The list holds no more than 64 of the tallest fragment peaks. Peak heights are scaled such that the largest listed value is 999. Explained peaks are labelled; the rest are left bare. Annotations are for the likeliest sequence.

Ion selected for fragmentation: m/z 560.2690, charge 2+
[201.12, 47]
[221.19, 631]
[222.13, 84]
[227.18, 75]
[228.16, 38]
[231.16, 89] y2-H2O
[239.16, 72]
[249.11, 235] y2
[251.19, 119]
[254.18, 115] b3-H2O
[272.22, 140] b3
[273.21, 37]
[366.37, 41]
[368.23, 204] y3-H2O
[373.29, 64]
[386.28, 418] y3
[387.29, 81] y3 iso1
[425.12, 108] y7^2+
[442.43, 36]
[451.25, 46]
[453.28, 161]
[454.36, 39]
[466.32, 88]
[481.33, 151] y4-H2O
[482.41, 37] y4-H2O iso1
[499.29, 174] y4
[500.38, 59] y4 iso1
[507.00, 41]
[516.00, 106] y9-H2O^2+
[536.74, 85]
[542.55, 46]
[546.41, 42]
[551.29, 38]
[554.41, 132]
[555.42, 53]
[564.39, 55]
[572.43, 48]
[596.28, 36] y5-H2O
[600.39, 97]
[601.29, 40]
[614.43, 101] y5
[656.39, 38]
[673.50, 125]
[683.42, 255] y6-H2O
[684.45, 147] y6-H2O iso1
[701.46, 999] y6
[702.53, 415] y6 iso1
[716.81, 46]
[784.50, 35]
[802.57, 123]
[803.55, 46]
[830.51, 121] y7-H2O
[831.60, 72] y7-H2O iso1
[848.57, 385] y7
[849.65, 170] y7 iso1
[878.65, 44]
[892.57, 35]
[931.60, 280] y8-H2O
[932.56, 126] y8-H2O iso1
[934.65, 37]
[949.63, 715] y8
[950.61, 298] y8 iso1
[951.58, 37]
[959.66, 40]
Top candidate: AVTFSDLHTE
How sure: 99%
Mods: none
Error: -0.9 ppm
Share of listed intensity explained: 68%
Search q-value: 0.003
Neutral mass: 1118.523 Da

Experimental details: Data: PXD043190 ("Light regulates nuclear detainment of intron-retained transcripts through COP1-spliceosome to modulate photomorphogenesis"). The sample originates from Arabidopsis thaliana. Sample details: genotype: DCS4 overexpression (Flag tag); treatment: immunoprecipitation bait DCS4 (Flag tag). The proteins were cleaved with trypsin. Recorded with HCD fragmentation (instrument: Orbitrap Fusion). The fragment scans are low resolution (about ±0.5 m/z).